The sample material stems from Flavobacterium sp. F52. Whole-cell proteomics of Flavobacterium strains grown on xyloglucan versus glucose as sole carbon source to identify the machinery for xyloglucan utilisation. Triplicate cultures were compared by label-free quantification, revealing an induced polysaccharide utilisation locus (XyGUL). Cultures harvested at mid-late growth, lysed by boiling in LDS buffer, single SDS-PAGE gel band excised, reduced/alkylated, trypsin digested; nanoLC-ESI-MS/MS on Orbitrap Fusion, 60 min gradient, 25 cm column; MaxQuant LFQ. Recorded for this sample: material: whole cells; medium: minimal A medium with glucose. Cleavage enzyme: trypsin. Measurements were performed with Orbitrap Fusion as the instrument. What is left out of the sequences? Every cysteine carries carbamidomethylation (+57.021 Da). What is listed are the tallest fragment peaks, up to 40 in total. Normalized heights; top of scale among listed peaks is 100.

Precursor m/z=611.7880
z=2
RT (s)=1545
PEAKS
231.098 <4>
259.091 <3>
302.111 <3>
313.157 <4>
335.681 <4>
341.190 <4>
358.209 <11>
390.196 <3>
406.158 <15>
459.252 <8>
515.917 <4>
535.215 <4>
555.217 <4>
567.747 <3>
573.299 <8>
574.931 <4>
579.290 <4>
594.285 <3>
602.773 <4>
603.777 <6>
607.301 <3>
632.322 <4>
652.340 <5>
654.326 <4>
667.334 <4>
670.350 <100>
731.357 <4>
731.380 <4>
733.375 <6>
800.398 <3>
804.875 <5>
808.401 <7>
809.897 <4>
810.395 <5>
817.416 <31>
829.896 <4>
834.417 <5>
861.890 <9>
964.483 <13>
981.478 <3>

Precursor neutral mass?
Evaluating 2 × (m/z − 1.00728) gives 1221.561 Da.

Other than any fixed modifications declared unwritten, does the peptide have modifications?
No, none to report.

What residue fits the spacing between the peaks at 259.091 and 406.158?
Between the peaks lies a gap of 147.067, matching phenylalanine (F), for which the residue mass is 147.068.

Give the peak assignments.
y3 at 358.21, y4 at 459.25, y5 at 573.30, y6 at 670.35, y6++ at 335.68, y7 at 817.42, y8 at 964.48, b2 at 259.09, b3 at 406.16, y6-H2O at 652.34, y7-NH3 at 800.40, b4-H2O at 535.22, a2 at 231.10

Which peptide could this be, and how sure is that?
EEFFPNTPNK [99%]